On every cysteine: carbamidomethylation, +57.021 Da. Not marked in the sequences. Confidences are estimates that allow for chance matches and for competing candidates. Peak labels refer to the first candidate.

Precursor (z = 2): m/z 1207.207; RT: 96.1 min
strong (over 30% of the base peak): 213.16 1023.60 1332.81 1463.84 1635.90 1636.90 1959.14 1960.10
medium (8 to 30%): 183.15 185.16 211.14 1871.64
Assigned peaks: 1023.60: y9 | 1332.81: y12 +PLV | 1463.84: y13 +M | 1635.90: y15 +GD | 1959.14: y18 +PLI | 213.16: b2 +VI | 185.16: a2 | 183.15: internal-PL-CO | 211.14: internal-PL | 1636.90: y15 isotope
Candidate peptides:
#1 VILEPLIGDMPLVGALSIFFLR | good
PTMs: none | Share of listed intensity explained: 83% | Protein's organism: Mus musculus

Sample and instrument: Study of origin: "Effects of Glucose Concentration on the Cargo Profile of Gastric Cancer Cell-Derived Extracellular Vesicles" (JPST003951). Sample: Mus musculus. Cleaved with trypsin. The mass spectrometer used for acquisition was Q Exactive.